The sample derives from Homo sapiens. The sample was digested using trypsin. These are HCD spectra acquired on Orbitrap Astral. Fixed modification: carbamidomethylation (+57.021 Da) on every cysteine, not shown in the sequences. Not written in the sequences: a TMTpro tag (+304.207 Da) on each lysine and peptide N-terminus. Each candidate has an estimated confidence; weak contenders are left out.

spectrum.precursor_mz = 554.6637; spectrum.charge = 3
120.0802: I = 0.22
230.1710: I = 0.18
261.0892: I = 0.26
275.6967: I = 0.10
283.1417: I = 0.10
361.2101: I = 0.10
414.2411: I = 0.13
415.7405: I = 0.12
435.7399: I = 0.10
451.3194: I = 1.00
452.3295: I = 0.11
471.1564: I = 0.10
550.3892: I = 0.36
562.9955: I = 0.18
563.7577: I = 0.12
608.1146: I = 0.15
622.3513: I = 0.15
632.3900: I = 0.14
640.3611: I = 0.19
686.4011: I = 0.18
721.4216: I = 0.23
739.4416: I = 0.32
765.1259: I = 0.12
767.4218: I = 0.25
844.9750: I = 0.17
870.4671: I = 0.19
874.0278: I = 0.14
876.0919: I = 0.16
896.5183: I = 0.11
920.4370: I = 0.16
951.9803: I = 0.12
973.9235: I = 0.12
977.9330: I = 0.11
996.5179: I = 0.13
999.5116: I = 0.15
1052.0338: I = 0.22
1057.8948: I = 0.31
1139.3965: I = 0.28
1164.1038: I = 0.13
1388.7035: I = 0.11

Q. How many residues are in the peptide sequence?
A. The peptide is 9 residues long.

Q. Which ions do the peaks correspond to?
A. y1+ = 451.32 | y2+ = 550.39 | y2++ = 275.70 | b3+ = 640.36 | b5+ = 870.47 | b6+ = 999.51 | b3-H2O+ = 622.35 | b4-H2O+ = 721.42 | imm F = 120.08

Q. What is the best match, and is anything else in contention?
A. SFTVMELVK (secure)

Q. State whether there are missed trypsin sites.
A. Missed sites: 0.

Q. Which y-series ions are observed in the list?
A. y1 and y2.

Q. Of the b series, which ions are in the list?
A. b3, b5 and b6.